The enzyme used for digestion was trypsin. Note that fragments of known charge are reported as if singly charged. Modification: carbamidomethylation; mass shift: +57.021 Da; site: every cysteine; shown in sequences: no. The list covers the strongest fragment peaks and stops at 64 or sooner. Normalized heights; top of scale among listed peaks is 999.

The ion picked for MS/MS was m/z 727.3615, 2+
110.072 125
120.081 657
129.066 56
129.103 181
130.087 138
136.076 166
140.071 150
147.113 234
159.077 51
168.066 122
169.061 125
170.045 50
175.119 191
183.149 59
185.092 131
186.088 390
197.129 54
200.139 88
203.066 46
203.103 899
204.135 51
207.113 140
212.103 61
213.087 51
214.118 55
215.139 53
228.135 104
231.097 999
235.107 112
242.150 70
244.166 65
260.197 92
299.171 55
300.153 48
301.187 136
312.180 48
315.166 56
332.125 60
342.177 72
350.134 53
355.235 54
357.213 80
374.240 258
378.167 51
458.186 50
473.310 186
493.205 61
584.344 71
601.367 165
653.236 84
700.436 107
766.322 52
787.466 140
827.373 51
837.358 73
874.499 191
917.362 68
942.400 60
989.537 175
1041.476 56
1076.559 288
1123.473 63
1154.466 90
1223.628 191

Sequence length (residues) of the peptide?
The peptide is 13 residues long.

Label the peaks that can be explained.
b2 231.10 | a2 203.10 | imm F 120.08 | y10 1076.56 | y3 374.24 | y1 147.11 | y8 874.50 | y11 1223.63 | y4 473.31 | y1-H2O 129.10 | y5 601.37 | internal FS-CO 207.11 | y7 787.47 | y1-NH3 130.09 | internal FS 235.11 | y6 700.44 | internal VQ 228.14 | y2 260.20 | internal VQ-CO 200.14 | y3-NH3 357.21 | internal QVN 342.18 | y5-NH3 584.34 | internal FSD-H2O 332.13 | internal SVQ 315.17 | internal VN 214.12 | internal FSD 350.13 | b2-H2O 213.09 | b3 378.17 | internal SD 203.07

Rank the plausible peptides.
#1 TEFSDSSVQVNIK (99%)

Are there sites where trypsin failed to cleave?
Missed cleavages: none.

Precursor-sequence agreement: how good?
The calculated m/z equals 727.3621; accordingly, the error equals -0.8 ppm.

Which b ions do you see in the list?
b2 and b3.